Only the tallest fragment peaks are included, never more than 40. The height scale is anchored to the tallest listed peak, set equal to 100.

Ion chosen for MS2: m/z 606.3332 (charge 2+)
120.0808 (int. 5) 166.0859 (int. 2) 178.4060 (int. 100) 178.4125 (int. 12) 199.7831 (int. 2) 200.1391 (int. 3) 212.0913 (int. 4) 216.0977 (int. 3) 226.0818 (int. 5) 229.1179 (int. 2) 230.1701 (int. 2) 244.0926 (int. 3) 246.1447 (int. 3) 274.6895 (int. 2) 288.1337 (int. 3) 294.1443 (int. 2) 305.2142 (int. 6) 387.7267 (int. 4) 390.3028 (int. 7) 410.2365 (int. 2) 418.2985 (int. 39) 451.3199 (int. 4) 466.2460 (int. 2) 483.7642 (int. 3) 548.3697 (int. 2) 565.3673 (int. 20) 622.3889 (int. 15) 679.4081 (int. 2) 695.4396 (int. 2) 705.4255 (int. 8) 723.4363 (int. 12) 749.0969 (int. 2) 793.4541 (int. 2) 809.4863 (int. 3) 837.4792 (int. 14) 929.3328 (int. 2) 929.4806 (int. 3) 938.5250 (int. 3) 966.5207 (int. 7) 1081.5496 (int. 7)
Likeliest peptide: [TMTpro]-IFGTNENL
Estimated probability: 0.99
Not ruled out: n/a
Mods: a TMTpro tag on the N-terminus; Mass error: +0.0 ppm; Bonds covered: 6 of 7; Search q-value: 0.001; Observed mass: 1210.652 Da; Residues the ladder does not order: N7-L8
Annotation: 120.0808 (imm(F)) | 216.0977 (int TN) | 226.0818 (int NE-H2O) | 229.1179 (y2-NH3) | 244.0926 (int NE) | 246.1447 (y2) | 305.2142 (tag ion) | 390.3028 (a1) | 418.2985 (b1) | 565.3673 (b2) | 622.3889 (b3) | 695.4396 (a4) | 705.4255 (b4-H2O) | 723.4363 (b4) | 809.4863 (a5) | 837.4792 (b5) | 938.5250 (a6) | 966.5207 (b6)

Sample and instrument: The sample material stems from Homo sapiens. The digesting enzyme was trypsin. Acquired on Orbitrap Fusion Lumos with HCD.